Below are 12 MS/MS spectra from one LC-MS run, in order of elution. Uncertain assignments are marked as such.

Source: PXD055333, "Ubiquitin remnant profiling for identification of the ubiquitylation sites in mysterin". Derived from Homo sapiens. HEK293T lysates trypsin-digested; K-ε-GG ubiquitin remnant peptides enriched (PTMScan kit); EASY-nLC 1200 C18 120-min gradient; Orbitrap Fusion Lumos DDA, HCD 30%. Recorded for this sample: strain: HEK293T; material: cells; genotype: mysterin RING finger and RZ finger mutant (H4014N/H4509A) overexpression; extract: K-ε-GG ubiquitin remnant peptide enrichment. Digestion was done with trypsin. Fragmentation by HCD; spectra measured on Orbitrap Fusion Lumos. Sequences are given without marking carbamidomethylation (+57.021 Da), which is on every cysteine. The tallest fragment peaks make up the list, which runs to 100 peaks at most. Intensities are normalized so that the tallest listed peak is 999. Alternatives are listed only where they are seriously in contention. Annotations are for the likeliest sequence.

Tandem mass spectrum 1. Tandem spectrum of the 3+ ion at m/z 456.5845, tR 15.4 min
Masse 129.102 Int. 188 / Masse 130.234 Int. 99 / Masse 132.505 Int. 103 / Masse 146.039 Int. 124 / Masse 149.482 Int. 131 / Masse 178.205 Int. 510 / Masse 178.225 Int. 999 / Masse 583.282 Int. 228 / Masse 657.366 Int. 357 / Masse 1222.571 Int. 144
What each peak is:
657.366 y5
583.282 b5
129.102 y1-18
Putative peptide: KTESHKPGK(gg)NK (confidence 0.55)

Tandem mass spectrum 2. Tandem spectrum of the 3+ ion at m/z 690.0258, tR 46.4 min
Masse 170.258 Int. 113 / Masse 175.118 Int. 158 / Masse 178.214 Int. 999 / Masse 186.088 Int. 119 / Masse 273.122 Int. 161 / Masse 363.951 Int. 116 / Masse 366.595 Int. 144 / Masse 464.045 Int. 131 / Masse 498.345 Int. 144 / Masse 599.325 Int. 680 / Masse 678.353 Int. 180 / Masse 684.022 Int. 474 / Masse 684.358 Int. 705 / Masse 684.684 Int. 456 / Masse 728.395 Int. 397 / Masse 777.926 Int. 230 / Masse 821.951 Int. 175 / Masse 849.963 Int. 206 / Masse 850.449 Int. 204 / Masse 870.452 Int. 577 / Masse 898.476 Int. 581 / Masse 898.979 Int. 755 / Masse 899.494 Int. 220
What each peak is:
175.118 y1
498.345 y4
870.452 y7
728.395 y11^2
777.926 y12^2
849.963 y14^2
898.476 y15^2
599.325 y15^3
186.088 b2
273.122 b3
684.022 parent-18^3
684.358 parent-17^3
898.979 y15^2 iso1
Putative peptide: QGSPGSVSK(gg)QKPCDLPLR (confidence 0.50) / QGSPGSVSKQK(gg)PCDLPLR (confidence 0.40)
The site of the modification is ambiguous.

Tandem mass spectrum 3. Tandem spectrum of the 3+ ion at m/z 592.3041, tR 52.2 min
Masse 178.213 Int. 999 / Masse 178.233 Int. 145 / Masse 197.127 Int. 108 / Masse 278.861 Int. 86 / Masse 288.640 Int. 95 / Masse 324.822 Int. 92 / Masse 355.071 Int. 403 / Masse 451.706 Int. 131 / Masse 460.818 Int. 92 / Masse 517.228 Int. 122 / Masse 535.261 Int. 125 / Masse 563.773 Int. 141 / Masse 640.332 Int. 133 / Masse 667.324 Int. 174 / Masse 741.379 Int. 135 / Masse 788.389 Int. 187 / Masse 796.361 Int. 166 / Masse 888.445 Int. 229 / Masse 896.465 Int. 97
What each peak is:
640.332 y5
741.379 y6
888.445 y7
788.389 b7
Putative peptide: NK(gg)SSASVVFTTYTQK (confidence 0.90)
PTMs: a diglycine remnant of ubiquitin on K2 | Mass error: +0.4 ppm | Bonds covered: 4 of 14 | Order not shown by the fragments: N1-V7, T11-K15

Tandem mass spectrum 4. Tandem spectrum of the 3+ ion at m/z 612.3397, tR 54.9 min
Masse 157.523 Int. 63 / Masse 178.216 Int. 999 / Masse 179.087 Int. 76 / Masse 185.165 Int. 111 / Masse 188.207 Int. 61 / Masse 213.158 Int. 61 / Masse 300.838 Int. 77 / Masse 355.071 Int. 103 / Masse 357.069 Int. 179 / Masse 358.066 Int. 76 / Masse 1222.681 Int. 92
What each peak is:
1222.681 y10
213.158 b2
185.165 a2
Putative peptide: IVNSAQTGSFK(gg)QLTVK (confidence 0.55)

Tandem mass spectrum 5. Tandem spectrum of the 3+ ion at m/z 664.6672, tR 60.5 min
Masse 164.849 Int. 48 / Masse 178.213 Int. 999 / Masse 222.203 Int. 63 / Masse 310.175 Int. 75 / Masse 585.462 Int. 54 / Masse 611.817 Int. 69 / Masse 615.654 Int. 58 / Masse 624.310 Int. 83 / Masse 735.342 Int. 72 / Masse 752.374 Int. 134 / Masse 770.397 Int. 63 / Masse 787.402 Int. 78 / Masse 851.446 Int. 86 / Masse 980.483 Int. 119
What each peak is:
310.175 y2
624.310 y4
752.374 y5
851.446 y6
980.483 y7
611.817 y8^2
735.342 y5-17
Putative peptide: KTYFTEK(gg)EVQQWYK (confidence 0.70) / K(gg)TYFTEKEVQQWYK (confidence 0.15)
The site of the modification is ambiguous.

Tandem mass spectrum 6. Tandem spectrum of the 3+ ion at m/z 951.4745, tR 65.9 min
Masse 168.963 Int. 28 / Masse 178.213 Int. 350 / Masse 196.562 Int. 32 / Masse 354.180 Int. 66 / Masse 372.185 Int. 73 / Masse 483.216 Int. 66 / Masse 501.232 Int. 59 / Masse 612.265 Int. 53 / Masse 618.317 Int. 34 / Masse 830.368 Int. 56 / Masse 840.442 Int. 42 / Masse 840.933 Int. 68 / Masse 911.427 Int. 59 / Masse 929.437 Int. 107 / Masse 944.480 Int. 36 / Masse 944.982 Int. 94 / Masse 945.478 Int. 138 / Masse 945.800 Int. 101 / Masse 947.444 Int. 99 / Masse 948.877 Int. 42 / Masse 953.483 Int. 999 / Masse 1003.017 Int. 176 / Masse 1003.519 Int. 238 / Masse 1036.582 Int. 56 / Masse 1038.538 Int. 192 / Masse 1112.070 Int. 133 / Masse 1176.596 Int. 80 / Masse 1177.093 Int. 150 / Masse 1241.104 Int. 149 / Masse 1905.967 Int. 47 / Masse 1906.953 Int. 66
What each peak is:
1036.582 y8
840.442 y14^2
1905.967 y16
953.483 y16^2
1003.017 y17^2
1038.538 y18^2
1112.070 y19^2
1176.596 y20^2
1241.104 y21^2
372.185 b2
501.232 b3
947.444 b7
944.480 y16-18^2
944.982 y16-17^2
354.180 b2-18
483.216 b3-18
612.265 b4-18
830.368 b6-18
929.437 b7-18
945.478 parent-18^3
945.800 parent-17^3
1003.519 y17^2 iso1
1177.093 y20^2 iso1
Putative peptide: EK(gg)EEFAVPENSSVQQFKEEISKR (confidence 0.90)
PTMs: a diglycine remnant of ubiquitin on K2 | Mass error: +1.0 ppm | Bonds covered: 8 of 22 | Order not shown by the fragments: E1-K2, P8-E9, N10-Q15, F16-R23

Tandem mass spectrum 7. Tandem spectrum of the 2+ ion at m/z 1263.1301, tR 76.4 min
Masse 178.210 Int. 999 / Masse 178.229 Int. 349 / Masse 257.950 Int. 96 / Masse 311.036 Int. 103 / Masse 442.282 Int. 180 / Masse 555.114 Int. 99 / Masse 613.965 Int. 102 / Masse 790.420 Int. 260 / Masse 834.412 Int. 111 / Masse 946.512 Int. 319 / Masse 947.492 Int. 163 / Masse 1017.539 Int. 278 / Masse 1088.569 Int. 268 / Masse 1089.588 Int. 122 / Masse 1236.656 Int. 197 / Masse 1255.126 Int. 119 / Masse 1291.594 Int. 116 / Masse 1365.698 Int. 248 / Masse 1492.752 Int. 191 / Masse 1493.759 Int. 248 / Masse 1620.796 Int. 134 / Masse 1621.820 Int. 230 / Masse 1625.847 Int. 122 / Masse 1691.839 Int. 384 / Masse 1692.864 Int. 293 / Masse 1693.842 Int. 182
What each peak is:
442.282 y4
790.420 y7
946.512 y9
1017.539 y10
1088.569 y11
1492.752 y14
1620.796 y15
1691.839 y16
834.412 b7
1493.759 y14 iso1
Putative peptide: TGASFQK(gg)AQQEFAAGVFSNPAVR (confidence 0.90)
PTMs: a diglycine remnant of ubiquitin on K7 | Mass error: -0.1 ppm | Bonds covered: 8 of 22 | Order not shown by the fragments: T1-K7, Q10-F12, G15-V16, F17-N19, P20-R23

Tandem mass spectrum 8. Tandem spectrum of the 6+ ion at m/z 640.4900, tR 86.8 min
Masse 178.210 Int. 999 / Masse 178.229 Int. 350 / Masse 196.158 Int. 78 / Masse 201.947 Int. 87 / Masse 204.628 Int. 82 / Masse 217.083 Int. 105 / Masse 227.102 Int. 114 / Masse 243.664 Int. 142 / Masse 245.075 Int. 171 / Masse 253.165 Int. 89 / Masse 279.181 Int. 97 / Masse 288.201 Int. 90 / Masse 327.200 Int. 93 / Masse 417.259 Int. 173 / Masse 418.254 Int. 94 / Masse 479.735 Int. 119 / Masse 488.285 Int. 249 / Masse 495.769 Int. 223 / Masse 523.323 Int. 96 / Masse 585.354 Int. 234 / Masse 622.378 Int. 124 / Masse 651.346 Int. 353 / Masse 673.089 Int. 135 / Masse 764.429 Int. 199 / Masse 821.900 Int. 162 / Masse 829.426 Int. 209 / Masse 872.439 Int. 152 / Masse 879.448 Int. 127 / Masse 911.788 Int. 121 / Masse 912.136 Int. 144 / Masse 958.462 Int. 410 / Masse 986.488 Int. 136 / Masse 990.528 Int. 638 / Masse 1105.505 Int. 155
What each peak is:
288.201 y2
488.285 y4
651.346 y5
764.429 y6
990.528 y8
495.769 y8^2
879.448 y22^3
911.788 y23^3
417.259 b3
585.354 b5
829.426 b7
958.462 b8
479.735 b8^2
253.165 b2-17
217.083 internal ED-28
227.102 internal PE
245.075 internal ED
Putative peptide: LRFPAEDEFPDLSAHNNHMAK(gg)VLTPELYAELR (confidence 0.90)
PTMs: a diglycine remnant of ubiquitin on K21 | Mass error: +0.5 ppm | Bonds covered: 11 of 31 | Order not shown by the fragments: L1-F3, P4-A5, E6-D7, D11-T24, P25-E26, A29-E30, L31-R32

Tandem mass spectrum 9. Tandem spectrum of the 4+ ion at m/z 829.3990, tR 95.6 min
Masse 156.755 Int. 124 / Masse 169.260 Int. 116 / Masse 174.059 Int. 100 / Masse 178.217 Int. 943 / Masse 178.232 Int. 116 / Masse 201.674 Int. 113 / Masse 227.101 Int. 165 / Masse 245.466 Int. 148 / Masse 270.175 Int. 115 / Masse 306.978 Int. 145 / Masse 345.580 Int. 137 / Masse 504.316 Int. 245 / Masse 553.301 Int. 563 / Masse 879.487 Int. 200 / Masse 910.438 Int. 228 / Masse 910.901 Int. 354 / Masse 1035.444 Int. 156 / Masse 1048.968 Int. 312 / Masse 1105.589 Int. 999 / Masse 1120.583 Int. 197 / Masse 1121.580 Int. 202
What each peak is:
504.316 y4
879.487 y7
1105.589 y9
553.301 y9^2
910.438 b7
1120.583 b9
910.901 b15^2
1048.968 b17^2
227.101 internal EP
1121.580 b9 iso1
Putative peptide: HSVK(gg)SQEPLPDDDEEFELPEFVEPFLK (confidence 0.90)
PTMs: a diglycine remnant of ubiquitin on K4 | Mass error: +0.1 ppm | Bonds covered: 7 of 26 | Order not shown by the fragments: H1-E7, P8-L9, P10-E15, F16-E17, P19-E20, F21-E23, P24-K27

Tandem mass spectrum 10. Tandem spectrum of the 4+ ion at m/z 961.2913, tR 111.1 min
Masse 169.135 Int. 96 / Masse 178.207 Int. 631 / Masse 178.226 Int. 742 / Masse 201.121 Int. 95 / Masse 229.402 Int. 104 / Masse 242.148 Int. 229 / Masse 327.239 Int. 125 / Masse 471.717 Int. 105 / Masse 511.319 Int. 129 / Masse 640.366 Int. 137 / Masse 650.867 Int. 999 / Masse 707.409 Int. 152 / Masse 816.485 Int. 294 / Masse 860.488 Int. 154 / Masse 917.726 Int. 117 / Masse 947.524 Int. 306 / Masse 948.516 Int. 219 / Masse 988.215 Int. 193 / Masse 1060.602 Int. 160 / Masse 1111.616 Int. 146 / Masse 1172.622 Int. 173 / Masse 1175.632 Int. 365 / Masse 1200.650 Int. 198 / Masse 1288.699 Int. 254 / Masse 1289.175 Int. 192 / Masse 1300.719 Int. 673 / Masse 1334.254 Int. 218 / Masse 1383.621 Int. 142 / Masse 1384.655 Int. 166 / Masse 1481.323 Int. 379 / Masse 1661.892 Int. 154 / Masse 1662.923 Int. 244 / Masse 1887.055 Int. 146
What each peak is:
860.488 y8
1300.719 y11
650.867 y11^2
707.409 y12^2
1481.323 y26^2
242.148 b3
511.319 b6
640.366 b7
1060.602 b11-17
Putative peptide: ALGLGVEQLPVVFEDVVLHQATILPK(gg)TGTVSLEVR (confidence 0.60)

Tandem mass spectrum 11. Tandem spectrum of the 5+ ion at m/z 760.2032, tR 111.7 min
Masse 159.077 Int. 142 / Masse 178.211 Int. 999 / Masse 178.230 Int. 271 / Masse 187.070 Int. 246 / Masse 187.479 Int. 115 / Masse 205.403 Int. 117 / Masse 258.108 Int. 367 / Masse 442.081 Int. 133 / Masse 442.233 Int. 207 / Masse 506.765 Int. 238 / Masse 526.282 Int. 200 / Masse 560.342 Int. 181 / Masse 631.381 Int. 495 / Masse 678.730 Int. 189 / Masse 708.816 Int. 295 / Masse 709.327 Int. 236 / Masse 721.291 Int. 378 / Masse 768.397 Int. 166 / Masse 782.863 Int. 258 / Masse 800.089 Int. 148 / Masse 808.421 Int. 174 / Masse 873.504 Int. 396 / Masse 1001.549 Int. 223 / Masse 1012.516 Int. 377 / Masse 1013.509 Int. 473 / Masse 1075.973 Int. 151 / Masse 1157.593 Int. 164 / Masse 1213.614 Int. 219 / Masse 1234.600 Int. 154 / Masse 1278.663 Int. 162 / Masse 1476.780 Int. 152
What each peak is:
560.342 y6
631.381 y7
873.504 y9
1001.549 y10
187.070 b2
258.108 b3
442.233 b5
159.077 a2
Putative peptide: DAALATALGDK(gg)KSLEGDLEDLKDQIAQLEASLAAAK (confidence 0.20) / DAALATALGDKK(gg)SLEGDLEDLKDQIAQLEASLAAAK (confidence 0.20) / DAALATALGDKKSLEGDLEDLK(gg)DQIAQLEASLAAAK (confidence 0.15)
The site of the modification is ambiguous.

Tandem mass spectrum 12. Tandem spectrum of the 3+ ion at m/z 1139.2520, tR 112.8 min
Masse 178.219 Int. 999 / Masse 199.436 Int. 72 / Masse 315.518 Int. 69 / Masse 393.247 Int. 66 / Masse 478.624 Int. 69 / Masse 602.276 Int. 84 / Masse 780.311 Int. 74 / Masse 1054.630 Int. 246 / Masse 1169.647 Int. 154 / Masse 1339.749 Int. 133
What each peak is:
1054.630 y10
1169.647 y11
1339.749 y13
602.276 internal K(gg)TEE
Putative peptide: DNPGNFVK(gg)TEETLFEIQGIDPIASAIQNLK (confidence 0.60)